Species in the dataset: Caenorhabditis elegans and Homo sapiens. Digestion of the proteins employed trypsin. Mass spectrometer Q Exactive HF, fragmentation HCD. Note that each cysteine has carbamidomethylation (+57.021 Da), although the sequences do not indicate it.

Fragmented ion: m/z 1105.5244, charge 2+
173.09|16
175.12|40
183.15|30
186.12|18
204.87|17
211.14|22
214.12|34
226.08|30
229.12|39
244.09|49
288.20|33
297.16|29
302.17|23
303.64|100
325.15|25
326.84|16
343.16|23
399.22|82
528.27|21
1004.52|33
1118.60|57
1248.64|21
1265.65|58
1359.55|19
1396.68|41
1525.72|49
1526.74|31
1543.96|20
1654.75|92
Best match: ENVNVEEMFN[Deamidated]CITELVLR - speculative
Precursor neutral mass: 2209.034 Da
Peaks accounted for: 175.12 (y1), 186.12 (internal NV-CO), 214.12 (internal NV), 226.08 (b2-H2O), 229.12 (internal VE), 244.09 (b2), 288.20 (y2), 325.15 (b3-H2O), 343.16 (b3), 1118.60 (y9), 1248.64 (y10-NH3), 1265.65 (y10), 1396.68 (y11), 1525.72 (y12), 1654.75 (y13)